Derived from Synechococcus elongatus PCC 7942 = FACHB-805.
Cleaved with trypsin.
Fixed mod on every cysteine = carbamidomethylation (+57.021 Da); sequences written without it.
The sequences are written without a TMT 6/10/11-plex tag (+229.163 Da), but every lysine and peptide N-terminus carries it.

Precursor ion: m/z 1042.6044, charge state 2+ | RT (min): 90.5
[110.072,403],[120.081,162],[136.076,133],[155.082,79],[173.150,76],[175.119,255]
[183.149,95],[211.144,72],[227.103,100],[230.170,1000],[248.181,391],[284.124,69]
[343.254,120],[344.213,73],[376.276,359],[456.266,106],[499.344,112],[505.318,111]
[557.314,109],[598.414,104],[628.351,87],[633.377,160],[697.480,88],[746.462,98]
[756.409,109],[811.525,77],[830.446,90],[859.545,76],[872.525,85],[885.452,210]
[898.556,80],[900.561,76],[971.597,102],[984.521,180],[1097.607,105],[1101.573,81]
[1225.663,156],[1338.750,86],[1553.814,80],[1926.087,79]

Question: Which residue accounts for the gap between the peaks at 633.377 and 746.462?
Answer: A difference of 113.085 is observed; it matches leucine or isoleucine (L/I), residue mass 113.084.

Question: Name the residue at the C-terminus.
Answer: K, that is, lysine.

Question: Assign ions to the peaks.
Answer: y1 +K 376.276, y2 +E 505.318, y3 +Q 633.377, y4 +I 746.462, y5 +L 859.545, b2 +PE 456.266, b3 +T 557.314, b4 +A 628.351, b5 +Q 756.409, b6 +E 885.452, b7 +V 984.521, b8 +L 1097.607, b9 +Q 1225.663, b10 +L 1338.750, tag ion 230.170

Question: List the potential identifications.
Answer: PETAQEVLQLIQEK
Chance of being right: 99%
Likely also present: GIVVVNSPEGNTIAAAEHTLAM(+15.99)MLSLSR (3+, m/z 1042.89): y1 175.119, b3 499.344, b4 598.414, b5 697.480, b6 811.525, b7 898.556